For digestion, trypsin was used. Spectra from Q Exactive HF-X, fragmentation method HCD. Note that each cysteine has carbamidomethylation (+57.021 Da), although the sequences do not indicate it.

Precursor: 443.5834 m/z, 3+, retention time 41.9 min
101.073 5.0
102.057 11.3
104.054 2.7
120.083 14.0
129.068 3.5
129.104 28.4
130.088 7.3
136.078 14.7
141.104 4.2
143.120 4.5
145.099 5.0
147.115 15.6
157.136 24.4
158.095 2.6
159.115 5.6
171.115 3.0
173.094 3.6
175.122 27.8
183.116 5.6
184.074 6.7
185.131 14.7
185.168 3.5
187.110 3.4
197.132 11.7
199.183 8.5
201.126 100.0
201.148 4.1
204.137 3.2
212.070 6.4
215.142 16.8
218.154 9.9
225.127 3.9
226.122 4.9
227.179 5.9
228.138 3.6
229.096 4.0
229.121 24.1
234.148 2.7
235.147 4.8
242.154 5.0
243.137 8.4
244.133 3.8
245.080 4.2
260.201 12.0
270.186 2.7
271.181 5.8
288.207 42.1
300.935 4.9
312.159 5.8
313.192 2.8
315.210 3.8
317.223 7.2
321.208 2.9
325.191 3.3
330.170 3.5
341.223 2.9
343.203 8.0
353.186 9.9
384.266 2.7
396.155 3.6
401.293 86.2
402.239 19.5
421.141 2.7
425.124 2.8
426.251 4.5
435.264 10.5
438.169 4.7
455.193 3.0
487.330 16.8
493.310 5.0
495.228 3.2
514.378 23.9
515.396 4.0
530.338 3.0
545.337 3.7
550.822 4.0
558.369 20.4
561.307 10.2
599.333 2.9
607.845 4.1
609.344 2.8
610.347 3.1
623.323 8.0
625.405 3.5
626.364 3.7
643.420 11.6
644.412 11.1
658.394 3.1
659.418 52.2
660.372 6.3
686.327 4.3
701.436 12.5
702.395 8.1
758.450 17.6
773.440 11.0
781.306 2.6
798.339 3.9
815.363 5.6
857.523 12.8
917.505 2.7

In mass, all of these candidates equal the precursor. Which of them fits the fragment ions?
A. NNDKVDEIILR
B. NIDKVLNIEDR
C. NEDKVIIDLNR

A

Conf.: 0.99
Fragment annotation:
102.06,imm(E)
158.10,y_1-NH3
175.12,y_1
201.15,y_3 2+
212.07,b_2-NH3
229.10,b_2
271.18,y_2-NH3
288.21,y_2
343.20,internal-DKV
384.27,y_3-NH3
401.29,y_3
455.19,b_4-NH3
493.31,y_8 2+
514.38,y_4
550.82,y_9 2+
599.33,y_10-NH3 2+
607.85,y_10 2+
625.41,y_5-H2O
643.42,y_5
686.33,b_6
758.45,y_6
798.34,b_7-NH3
815.36,b_7
857.52,y_7